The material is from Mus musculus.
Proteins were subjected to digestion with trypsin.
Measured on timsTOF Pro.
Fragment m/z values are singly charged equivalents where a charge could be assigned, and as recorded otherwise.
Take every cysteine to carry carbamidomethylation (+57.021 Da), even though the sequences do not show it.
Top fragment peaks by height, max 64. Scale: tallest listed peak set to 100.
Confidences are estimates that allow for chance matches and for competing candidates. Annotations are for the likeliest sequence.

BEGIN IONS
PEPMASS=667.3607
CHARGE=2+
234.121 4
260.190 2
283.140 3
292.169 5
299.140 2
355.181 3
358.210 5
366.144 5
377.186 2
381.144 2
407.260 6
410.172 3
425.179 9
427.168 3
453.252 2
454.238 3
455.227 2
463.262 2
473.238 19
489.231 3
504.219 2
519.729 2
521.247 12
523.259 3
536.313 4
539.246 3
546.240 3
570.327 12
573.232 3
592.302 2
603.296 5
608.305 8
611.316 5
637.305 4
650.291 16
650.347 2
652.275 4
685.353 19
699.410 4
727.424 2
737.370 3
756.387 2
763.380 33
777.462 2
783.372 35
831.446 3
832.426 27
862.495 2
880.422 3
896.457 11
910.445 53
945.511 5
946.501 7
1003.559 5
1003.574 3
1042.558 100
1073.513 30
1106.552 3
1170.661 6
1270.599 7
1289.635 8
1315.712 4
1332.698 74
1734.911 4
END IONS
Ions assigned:
407.260	y3 +FIK
570.327	y4 +Y
685.353	y5 +D
832.426	y6 +F
945.511	y7 +L
1042.558	y8 +P
1170.661	y9 +K
292.169	b2 +YK
910.445	b7-NH3
455.227	b7-H2O++
358.210	int(PLF)
473.238	int(PLFD)
539.246	int(LFDY)
573.232	int(FDYF)
783.372	int(PLFDYF)
Putative peptide: YKPLFDYFIK
Confidence in the match: 99%
Mods: none
Explained intensity: 47%
Cleavages seen: 7 of 9
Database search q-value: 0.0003
Organism: Mus musculus
Order taken from the database: F8-K10